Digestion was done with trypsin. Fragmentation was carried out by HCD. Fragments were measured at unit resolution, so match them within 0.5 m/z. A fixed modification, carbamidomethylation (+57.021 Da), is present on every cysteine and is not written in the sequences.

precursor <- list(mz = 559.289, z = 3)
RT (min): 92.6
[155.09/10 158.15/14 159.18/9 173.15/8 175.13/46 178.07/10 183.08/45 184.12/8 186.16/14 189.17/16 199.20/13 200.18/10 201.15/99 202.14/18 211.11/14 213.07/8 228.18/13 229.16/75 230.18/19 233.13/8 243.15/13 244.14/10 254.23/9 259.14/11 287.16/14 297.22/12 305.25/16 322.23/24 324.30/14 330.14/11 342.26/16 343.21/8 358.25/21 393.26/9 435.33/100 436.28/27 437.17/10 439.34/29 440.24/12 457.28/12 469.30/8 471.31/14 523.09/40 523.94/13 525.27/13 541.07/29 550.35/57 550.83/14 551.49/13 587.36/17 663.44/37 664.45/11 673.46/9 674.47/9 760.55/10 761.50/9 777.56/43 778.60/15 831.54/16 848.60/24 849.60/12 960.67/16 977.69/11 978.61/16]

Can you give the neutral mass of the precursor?
Using (m/z − 1.00728) × 3, the mass is 1674.845 Da.

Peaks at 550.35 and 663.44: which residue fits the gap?
Gap of 113.09 observed, consistent with residue mass 113.08 for leucine or isoleucine (L/I).

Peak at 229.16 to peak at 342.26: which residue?
Peak-to-peak difference 113.10; matches leucine or isoleucine (L/I), residue mass 113.08.

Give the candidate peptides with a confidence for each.
1. EVLDLEEANLDLFR (99%)

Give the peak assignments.
mz,ion
175.13,y1 +R
322.23,y2 +F
435.33,y3 +L
550.35,y4 +D
663.44,y5 +L
777.56,y6 +N
848.60,y7 +A
977.69,y8 +E
229.16,b2 +EV
342.26,b3 +L
457.28,b4 +D
158.15,y1-17
305.25,y2-17
211.11,b2-18
201.15,a2
436.28,y3+i
664.45,y5+i
778.60,y6+i
849.60,y7+i